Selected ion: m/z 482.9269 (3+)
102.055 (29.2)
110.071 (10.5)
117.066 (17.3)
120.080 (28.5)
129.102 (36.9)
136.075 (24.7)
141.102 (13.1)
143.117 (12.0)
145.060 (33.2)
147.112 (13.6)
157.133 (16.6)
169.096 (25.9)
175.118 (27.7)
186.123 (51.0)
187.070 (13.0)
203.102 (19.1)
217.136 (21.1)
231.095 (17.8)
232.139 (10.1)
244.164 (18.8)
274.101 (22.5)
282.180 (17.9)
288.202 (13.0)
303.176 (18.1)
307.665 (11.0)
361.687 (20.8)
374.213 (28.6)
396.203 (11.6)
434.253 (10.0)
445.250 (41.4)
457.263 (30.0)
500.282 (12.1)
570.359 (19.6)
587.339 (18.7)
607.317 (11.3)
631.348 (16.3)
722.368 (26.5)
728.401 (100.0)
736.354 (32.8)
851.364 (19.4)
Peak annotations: {"y1 +R": 175.118, "y3 +GA": 303.176, "y4 +A": 374.213, "y5 +A": 445.250, "y7 +SV": 631.348, "y8 +P": 728.401, "y9²⁺ +K[Carbamidomethyl]": 457.263, "y11²⁺ +FL": 587.339, "b2 +SG": 145.060, "b3 +E": 274.101, "y7-NH3²⁺": 307.665, "a2": 117.066, "internal-GE": 187.070, "Imm-E": 102.055, "Imm-F": 120.080}
Proposed sequence: SGEFLK[Carbamidomethyl]PSVAAGAR (strong, 90%)
Mods: carbamidomethylation on K6; Chemical formula: C63H103N19O20; Mass error: -2.6 ppm; Share of listed intensity explained: 47%; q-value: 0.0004

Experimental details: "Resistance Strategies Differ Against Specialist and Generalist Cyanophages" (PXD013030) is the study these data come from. The sample: organism: Synechococcus; treatment: cyanophage infection. Peptides were produced with trypsin as the protease. Fragmentation: HCD; instrument: Q Exactive.